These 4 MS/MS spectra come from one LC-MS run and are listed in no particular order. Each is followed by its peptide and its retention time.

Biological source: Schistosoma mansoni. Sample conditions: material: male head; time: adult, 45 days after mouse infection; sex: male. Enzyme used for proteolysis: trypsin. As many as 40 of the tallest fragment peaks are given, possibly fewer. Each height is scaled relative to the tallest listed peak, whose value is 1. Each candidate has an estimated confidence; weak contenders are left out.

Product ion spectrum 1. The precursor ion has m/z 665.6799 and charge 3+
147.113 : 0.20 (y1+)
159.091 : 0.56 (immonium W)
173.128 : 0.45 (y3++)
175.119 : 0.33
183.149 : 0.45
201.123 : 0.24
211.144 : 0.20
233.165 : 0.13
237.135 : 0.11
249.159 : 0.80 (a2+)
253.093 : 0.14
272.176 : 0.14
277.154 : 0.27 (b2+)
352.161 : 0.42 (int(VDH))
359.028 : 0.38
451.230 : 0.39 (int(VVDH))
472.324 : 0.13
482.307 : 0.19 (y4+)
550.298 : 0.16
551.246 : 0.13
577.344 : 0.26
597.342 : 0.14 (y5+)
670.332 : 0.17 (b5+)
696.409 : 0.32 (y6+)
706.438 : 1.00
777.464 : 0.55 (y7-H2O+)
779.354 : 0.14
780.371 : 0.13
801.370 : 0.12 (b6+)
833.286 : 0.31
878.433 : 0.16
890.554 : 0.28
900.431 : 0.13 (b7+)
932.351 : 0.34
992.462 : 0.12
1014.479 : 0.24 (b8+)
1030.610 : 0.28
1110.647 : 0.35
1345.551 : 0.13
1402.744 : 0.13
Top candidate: YIQQHMVNWVVDHVVK
Estimated confidence: very strong
Also possible: none
tR = 129.9 min

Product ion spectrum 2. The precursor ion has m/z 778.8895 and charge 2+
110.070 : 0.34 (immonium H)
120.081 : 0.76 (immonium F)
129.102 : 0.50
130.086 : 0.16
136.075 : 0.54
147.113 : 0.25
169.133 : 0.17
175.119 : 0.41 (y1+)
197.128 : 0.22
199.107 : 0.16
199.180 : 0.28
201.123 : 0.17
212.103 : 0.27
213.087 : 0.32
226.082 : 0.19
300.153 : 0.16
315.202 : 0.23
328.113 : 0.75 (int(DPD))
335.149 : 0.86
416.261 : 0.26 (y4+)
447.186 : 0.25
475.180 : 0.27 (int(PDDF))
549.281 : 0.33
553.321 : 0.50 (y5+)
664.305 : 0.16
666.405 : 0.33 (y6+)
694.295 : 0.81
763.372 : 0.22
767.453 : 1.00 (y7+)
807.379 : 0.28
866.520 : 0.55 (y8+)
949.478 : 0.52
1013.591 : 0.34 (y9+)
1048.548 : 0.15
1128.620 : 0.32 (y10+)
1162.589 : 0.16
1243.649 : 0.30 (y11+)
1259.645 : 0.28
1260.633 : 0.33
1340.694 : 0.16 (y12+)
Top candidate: TDPDDFVTLHALGR
Estimated confidence: very strong
Also possible: none
tR = 108.6 min

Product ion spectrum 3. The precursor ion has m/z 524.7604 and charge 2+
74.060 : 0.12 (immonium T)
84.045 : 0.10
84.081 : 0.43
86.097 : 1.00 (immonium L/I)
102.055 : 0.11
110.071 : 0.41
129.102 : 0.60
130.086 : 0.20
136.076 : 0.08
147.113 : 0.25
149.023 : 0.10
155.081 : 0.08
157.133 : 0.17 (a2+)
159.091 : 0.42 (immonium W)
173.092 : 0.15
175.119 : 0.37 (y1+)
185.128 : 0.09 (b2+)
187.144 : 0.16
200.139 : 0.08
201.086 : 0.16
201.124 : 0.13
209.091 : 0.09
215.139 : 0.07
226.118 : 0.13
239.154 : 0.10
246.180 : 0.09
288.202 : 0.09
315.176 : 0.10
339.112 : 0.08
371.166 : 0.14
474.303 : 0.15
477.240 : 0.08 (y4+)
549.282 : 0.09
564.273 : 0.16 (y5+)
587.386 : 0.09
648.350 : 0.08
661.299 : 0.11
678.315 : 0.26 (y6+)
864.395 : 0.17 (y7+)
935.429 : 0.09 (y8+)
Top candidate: IAWNSTSNR
Estimated confidence: very strong
Also possible: none
tR = 30.5 min

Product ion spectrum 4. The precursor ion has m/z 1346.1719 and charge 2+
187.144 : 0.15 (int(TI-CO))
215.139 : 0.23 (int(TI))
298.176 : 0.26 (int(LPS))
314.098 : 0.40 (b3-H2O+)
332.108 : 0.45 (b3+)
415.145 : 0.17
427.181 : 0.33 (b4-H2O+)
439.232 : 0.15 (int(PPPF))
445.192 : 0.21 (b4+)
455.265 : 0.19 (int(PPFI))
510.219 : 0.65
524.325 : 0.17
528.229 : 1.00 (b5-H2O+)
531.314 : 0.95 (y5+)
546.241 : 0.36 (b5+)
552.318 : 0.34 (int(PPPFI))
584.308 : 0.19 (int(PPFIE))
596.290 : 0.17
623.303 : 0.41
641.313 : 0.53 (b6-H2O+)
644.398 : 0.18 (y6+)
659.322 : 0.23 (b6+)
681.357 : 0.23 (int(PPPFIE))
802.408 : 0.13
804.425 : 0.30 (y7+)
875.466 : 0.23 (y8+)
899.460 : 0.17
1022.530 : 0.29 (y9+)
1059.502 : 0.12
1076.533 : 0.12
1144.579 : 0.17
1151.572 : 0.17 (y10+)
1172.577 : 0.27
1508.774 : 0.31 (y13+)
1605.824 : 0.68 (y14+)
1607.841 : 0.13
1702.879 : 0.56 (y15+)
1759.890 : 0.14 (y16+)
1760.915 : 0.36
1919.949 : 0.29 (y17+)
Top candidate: DDTITLIC(cam)GPPPFIEFAC(cam)LPSLSK
Estimated confidence: very strong
Also possible: none
tR = 209.5 min